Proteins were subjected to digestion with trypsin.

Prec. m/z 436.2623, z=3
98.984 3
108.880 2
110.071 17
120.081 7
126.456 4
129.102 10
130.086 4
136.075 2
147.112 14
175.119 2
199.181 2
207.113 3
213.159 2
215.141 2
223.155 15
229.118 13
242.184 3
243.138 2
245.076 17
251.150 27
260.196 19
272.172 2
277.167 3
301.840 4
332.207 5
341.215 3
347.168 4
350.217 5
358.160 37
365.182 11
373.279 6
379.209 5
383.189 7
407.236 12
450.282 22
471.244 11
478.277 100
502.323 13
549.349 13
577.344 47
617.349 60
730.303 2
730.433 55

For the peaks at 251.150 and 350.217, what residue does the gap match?
It works out to 99.067, which fits valine (V) (residue mass 99.068).

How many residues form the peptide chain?
12 residues long.

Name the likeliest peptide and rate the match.
HLVGAVLDELLK
Conf.: 99%

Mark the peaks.
110.071,immonium H
129.102,y1-H2O
130.086,y1-NH3
147.112,y1
213.159,int(LV)
223.155,a2
229.118,int(LD)
242.184,y2-H2O
245.076,int(DE)
251.150,b2
260.196,y2
332.207,b3-H2O
341.215,int(LVGA)
350.217,b3
358.160,int(LDE)
373.279,y3
407.236,b4
450.282,a5
471.244,int(LDEL)
478.277,b5
502.323,y4
549.349,a6
577.344,b6
617.349,y5
730.433,y6

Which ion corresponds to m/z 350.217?
Ion: b3. m/z: 350.217. Corresponds to the first 3 residues (HLV), charge 1+.

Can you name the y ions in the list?
y1, y2, y3, y4, y5 and y6.

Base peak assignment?
Peak at m/z 478.277, assigned b5: the first 5 residues (HLVGA), charge 1+.